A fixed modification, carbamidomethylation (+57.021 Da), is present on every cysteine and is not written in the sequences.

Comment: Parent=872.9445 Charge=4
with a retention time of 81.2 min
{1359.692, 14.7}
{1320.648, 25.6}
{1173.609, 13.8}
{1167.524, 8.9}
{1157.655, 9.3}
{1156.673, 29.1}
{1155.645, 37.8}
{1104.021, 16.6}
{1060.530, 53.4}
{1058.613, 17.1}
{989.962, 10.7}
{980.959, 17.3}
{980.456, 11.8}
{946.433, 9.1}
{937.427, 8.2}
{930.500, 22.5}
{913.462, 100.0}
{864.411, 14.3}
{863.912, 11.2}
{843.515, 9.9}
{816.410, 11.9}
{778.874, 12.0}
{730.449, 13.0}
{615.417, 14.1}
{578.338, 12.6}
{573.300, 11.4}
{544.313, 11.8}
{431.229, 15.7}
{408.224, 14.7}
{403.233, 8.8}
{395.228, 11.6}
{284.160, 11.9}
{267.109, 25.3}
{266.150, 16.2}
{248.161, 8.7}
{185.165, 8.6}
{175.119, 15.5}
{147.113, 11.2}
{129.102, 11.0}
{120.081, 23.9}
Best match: HEPCRPLHQLATDSTFSLDQPGGTLDLTLIR 60% / none of these 40%
Fragment matches:
267.109 → b2
120.081 → F immonium
980.959 → b17-NH3++
1058.613 → y10
175.119 → y1
864.411 → b15-NH3++ 13C
615.417 → y5
730.449 → y6
578.338 → y11++
980.456 → b17-H2O++
863.912 → b15-NH3++
843.515 → y7
937.427 → b16-NH3++

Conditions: The sample comes from Homo sapiens. Sample details: clinical group: histologically normal; time: fetal; material: liver; extract: basic reversed-phase peptide fractionation; method: basic reversed-phase fractionation, LTQ Orbitrap Elite; fraction: 18. The method of fragmentation was HCD.